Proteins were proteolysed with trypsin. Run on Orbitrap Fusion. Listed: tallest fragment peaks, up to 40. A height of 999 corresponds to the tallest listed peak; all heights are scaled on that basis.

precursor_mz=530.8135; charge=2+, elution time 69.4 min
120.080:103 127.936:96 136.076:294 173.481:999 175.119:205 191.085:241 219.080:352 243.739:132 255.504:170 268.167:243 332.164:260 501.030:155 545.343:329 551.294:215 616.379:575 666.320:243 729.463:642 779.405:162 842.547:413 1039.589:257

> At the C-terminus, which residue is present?
Arginine, written R.

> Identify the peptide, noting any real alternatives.
M[+15.9949]ALLATVLGR
Estimated confidence: very strong

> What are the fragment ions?
ion	m/z
y1	175.119
y5	545.343
y6	616.379
y7	729.463
y8	842.547
b2	219.080
b3	332.164
b3-64	268.167
a2	191.085

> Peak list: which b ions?
b2 and b3.

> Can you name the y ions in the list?
y1, y5, y6, y7 and y8.

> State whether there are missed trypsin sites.
No site was missed.

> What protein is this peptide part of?
Multifunctional protein CAD (CAD, P27708), residues 2215 to 2224.